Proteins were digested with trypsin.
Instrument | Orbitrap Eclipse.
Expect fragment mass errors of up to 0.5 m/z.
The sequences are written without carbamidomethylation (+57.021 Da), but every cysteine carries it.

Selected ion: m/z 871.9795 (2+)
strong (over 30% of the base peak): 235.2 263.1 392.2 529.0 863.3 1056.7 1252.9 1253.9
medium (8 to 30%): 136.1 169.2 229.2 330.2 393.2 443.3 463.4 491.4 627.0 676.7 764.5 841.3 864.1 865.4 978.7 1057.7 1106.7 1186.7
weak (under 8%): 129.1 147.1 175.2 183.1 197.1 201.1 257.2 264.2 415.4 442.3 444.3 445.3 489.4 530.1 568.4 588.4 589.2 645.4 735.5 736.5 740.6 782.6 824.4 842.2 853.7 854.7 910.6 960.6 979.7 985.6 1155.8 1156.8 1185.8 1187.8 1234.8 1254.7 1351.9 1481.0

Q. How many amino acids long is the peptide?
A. Peptide length = 15 residues.

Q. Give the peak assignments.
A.
y1	147.1
y4	489.4
y6	735.5
y9	1056.7
y9(2+)	529.0
y11	1252.9
y11(2+)	627.0
y12	1351.9
y12(2+)	676.7
y13	1481.0
b2	263.1
b3	392.2
b4	491.4
y2-H2O	257.2
y7-H2O	854.7
y11-H2O	1234.8
b8-H2O	853.7
a2	235.2
a4	463.4
precursor-H2O(2+)	863.3
b3+i	393.2
y9+i	1057.7
y11+i	1253.9

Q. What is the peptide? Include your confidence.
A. {"YVEVPVPSHFVTLQK": "99%"}

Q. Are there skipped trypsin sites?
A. Missed sites: 0.

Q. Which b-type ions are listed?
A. b2, b3 and b4.

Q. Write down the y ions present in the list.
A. y1, y4, y6, y9, y11, y12 and y13.

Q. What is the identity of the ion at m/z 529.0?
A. The signal at m/z 529.0 corresponds to y9(2+), namely the last 9 residues (PSHFVTLQK), charge 2+.